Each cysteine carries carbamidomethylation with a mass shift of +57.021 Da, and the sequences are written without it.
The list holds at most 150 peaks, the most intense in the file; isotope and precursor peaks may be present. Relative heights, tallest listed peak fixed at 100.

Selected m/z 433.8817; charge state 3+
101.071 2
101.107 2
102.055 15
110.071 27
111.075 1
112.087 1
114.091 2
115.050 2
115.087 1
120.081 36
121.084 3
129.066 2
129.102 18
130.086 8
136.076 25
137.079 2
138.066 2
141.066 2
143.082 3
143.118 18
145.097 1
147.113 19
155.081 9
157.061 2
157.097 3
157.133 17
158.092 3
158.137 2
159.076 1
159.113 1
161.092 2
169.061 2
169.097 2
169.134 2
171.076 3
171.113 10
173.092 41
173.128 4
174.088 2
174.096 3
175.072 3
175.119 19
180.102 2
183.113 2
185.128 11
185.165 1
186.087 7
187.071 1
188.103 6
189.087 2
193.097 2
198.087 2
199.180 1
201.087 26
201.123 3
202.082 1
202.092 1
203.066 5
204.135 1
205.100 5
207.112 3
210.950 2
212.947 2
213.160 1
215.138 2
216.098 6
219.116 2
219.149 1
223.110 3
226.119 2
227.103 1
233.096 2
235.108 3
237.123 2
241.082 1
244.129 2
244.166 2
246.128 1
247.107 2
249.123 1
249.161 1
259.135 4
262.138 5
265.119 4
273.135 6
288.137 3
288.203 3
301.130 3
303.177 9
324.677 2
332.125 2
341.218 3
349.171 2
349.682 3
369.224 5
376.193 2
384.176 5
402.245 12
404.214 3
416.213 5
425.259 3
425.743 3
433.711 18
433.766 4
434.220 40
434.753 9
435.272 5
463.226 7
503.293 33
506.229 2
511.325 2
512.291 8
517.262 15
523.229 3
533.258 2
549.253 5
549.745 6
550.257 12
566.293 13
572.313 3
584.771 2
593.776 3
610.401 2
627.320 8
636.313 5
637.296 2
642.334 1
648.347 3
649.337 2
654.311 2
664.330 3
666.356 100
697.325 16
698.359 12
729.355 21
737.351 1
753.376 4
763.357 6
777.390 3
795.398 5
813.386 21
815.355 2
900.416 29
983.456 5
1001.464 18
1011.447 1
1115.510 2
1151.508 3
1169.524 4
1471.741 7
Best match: IANTSDADSHIR
Assignment confidence: almost certain, 99%
PTMs: none | Theoretical neutral mass: 1298.6215 Da | Matched intensity: 21% | Bonds covered: 11 of 11 | Precursor neutral mass: 1298.623 Da | Order taken from the database: none
Ions assigned:
175.119  y1
288.203  y2
425.259  y3
512.291  y4
627.320  y5
698.359  y6
349.682  y6 2+
813.386  y7
900.416  y8
1001.464  y9
1115.510  y10
593.776  y11 2+
185.128  b2
158.092  y1-NH3
983.456  y9-H2O
549.253  y10-H2O 2+
549.745  y10-NH3 2+
1169.524  y11-NH3
584.771  y11-H2O 2+
157.133  a2
110.071  H immonium
112.087  R-NH3 immonium
111.075  H immonium isotope
158.137  a2 isotope

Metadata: Sample: Nicotiana benthamiana. Conditions of this sample: material: leaf nuclear fractions and isolated Cajal bodies; extract: fluorescence-activated sorted nuclei and particles, crosslink reversed; method: label-free, Orbitrap Exploris 480, top20 HCD; pooled peak list. Proteins were cut into peptides with trypsin. The software merged each recognised isotope cluster into one peak at charge 1.